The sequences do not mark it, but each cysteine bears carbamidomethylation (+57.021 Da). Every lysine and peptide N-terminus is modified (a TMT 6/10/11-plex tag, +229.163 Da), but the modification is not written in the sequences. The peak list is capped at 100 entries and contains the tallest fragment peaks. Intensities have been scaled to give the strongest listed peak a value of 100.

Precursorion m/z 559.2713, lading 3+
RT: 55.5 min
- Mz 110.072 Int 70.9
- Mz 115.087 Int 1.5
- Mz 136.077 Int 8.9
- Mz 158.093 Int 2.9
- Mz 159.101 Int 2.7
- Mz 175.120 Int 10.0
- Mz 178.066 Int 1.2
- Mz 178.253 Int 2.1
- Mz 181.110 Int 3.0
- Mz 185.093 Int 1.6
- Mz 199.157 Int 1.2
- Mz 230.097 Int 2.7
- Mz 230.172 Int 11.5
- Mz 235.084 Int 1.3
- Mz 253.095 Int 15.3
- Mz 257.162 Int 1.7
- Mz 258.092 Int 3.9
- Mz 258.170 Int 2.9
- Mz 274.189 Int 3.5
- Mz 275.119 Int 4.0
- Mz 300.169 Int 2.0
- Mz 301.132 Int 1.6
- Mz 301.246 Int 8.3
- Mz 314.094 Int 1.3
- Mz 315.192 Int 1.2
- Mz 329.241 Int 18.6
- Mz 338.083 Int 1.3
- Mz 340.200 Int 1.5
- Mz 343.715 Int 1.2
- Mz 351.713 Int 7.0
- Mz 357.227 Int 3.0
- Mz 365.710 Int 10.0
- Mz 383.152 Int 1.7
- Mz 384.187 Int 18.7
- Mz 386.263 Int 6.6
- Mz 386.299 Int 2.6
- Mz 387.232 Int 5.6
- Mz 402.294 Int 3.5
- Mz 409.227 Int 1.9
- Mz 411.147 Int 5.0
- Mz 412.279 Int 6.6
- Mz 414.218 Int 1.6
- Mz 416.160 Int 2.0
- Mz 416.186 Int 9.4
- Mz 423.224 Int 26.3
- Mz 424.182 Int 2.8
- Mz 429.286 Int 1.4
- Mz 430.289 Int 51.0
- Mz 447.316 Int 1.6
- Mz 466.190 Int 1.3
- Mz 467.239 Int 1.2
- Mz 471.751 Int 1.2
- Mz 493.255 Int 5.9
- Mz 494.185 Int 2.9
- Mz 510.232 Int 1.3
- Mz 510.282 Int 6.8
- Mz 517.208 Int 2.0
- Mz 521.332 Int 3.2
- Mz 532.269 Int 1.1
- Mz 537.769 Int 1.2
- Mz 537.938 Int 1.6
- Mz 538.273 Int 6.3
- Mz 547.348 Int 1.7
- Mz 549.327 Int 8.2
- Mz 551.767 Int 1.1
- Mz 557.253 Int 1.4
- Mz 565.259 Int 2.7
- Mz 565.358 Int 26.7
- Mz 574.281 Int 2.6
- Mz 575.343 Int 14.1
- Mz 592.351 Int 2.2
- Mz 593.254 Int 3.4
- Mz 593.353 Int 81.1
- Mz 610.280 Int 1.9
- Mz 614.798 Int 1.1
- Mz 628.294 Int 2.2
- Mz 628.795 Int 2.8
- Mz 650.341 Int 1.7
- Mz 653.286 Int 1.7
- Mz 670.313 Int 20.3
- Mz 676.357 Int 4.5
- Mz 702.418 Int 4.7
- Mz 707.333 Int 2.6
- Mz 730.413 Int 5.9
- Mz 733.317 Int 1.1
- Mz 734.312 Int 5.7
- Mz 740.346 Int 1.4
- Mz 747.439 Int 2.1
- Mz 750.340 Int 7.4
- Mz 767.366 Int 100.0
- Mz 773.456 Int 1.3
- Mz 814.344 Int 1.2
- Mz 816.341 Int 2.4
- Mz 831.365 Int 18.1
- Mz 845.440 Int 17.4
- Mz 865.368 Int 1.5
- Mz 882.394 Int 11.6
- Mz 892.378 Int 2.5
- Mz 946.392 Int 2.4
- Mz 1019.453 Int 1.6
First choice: VTYHDPCH[Oxidation]M[Oxidation]VR (confidence 0.90)
Modifications: oxidation on H8 and oxidation on M9 | Formula: C68[13C]4H111N20[15N]O21S2 | Monoisotopic mass: 1674.7809 Da | Bonds covered: 10 of 10 | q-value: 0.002 | Neutral mass: 1674.792 Da
Fragment ions: H immonium at 110.072, Y immonium at 136.077, y1-NH3 at 158.093, y1 at 175.120, int. PC-CO at 230.097, intact tag at 230.172, int. HD at 253.095, y2-NH3 at 257.162, int. PC at 258.092, y2 at 274.189, int. YH at 301.132, a1 at 301.246, int. CH[Oxidation] at 314.094, b1 at 329.241, y3-CH4SO at 357.227, b4 2+ at 365.710, y6-CH4SO 2+ at 384.187, a2 at 402.294, int. PCH[Oxidation] at 411.147, b2-H2O at 412.279, b5-H2O 2+ at 414.218, int. YHD at 416.160, y6 2+ at 416.186, b5 2+ at 423.224, b2 at 430.289, b6 2+ at 471.751, y4-CH4SO at 510.282, int. TYHD at 517.208, prec-CH4SO 3+ at 537.938, b7 2+ at 551.767, y4-NH3 at 557.253, a3 at 565.358, y4 at 574.281, b3-H2O at 575.343, b3 at 593.353, b8 2+ at 628.294, b8 2+ isotope at 628.795, y5-CH4SO at 670.313, a4 at 702.418, b4 at 730.413, y5 at 734.312, y6-CH4SO at 767.366, y6-NH3 at 814.344, y6 at 831.365, b5 at 845.440, y7-CH4SO at 882.394, y7 at 946.392, y8-CH4SO at 1019.453

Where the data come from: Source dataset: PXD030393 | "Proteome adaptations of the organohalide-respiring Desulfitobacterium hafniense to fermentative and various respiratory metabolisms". Taxon: Desulfitobacterium hafniense DCB-2. Sample details: strain: DCB-2; material: cells; extract: OFF-Gel peptide fraction; fraction: 09. Digestion was done with trypsin. Spectra were recorded on Orbitrap Fusion Lumos using HCD fragmentation.